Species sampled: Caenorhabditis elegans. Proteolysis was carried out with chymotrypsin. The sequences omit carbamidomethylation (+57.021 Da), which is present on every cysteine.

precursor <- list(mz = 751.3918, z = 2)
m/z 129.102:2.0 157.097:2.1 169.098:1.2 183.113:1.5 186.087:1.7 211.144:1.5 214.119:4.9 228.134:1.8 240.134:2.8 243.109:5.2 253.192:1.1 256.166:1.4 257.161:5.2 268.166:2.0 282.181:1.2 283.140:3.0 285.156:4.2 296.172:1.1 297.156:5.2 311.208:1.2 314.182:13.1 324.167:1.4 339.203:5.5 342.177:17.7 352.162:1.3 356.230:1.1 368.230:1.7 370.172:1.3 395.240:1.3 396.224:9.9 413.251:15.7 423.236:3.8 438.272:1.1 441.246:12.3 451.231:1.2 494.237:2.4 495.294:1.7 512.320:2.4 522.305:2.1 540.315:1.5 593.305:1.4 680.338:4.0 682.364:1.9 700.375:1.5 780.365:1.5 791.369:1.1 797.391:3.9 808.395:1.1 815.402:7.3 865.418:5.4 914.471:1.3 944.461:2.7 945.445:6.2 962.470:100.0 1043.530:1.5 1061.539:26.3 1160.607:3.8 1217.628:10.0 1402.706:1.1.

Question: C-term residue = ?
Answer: The residue is phenylalanine (F).

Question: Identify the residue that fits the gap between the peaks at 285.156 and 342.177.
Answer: The two peaks differ by 57.021; this matches glycine (G), residue mass 57.021.

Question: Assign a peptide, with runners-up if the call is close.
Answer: VGGAGVVPGQSVGRDF [high, 99%]

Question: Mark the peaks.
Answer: [(129.10, "a2"), (157.10, "b2"), (186.09, "int GQ"), (214.12, "b3"), (228.13, "int AGV"), (243.11, "int GGAG"), (256.17, "int GVV"), (257.16, "a4"), (283.14, "int PGQ"), (285.16, "b4"), (314.18, "a5"), (324.17, "b5-H2O"), (342.18, "b5"), (370.17, "int PGQS"), (413.25, "a6"), (423.24, "b6-H2O"), (441.25, "b6"), (494.24, "y4"), (512.32, "a7"), (522.31, "b7-H2O"), (540.32, "b7"), (593.31, "y5"), (680.34, "y6"), (791.37, "y7-NH3"), (808.40, "y7"), (865.42, "y8"), (944.46, "y9-H2O"), (945.45, "y9-NH3"), (962.47, "y9"), (1043.53, "y10-H2O"), (1061.54, "y10"), (1160.61, "y11"), (1217.63, "y12"), (1402.71, "y15")]

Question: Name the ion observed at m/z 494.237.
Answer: The m/z 494.237 peak is y4, meaning the last 4 residues (GRDF), charge 1+.

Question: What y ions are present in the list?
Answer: y4, y5, y6, y7, y8, y9, y10, y11, y12 and y15.

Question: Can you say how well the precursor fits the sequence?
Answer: The m/z should be 751.3915 in theory, so the error is +0.4 ppm.